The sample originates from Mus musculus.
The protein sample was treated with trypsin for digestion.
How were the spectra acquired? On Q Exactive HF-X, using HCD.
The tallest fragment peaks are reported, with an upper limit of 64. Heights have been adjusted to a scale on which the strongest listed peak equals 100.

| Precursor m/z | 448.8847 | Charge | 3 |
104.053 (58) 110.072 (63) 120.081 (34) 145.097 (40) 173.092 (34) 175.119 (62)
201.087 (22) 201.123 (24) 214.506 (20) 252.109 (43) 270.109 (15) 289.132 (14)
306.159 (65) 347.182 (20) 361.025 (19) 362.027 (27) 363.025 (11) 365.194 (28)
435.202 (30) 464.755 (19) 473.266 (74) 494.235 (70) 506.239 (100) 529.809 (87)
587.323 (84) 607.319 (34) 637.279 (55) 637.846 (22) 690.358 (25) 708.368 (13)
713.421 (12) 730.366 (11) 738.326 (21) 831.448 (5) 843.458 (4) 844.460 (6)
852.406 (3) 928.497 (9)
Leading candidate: HNLELTMAEMR, near certain
Mods: none | Calculated mass: 1343.6326 Da | Mass error: -0.2 ppm | Backbone bonds with an ion: 9 of 10 | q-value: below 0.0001 | Protein: Protein kinase C binding protein 1 (Zmynd8, Q80Y82) | Residues: 1019-1029
Annotation: 104.053 imm. M, 110.072 imm. H, 173.092 internal AE-CO, 175.119 y1, 201.087 internal AE, 252.109 b2, 289.132 y2-NH3, 306.159 y2, 347.182 b3-H2O, 365.194 b3, 435.202 y3, 494.235 b4, 506.239 y4, 607.319 b5, 637.279 y5, 690.358 b6-H2O, 708.368 b6, 738.326 y6